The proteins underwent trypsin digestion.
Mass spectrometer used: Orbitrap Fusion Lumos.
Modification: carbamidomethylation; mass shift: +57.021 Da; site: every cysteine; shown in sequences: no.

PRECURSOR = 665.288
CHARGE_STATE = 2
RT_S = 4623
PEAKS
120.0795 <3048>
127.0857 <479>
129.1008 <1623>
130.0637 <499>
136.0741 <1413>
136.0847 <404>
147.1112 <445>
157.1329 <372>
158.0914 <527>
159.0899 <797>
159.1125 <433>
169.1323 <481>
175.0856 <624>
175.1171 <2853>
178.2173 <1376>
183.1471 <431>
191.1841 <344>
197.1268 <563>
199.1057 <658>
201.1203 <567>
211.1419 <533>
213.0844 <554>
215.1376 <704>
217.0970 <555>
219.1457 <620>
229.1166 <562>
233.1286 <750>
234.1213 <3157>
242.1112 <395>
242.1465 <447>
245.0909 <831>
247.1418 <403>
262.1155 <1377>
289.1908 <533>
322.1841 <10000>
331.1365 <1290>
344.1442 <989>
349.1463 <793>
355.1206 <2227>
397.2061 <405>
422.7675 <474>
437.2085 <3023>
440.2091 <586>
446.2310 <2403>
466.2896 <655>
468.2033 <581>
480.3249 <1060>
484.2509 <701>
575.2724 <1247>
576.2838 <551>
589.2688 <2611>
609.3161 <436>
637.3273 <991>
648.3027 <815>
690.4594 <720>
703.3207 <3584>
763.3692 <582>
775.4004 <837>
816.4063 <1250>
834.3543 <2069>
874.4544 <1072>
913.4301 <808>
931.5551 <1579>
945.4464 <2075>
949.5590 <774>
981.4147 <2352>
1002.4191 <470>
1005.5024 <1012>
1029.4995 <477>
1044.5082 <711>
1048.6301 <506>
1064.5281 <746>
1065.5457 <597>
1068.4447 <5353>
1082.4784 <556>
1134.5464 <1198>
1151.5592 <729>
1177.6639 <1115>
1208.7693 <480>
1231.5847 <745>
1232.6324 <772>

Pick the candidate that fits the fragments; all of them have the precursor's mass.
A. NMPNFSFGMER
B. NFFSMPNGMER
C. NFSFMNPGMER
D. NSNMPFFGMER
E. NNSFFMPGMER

C, namely NFSFMNPGMER.

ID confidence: 99%
Assignments: 175.1171 y1, 589.2688 y5, 834.3543 y7, 981.4147 y8, 1068.4447 y9, 262.1155 b2, 349.1463 b3, 158.0914 y1-NH3, 245.0909 b2-NH3, 331.1365 b3-H2O, 234.1213 a2, 120.0795 immonium F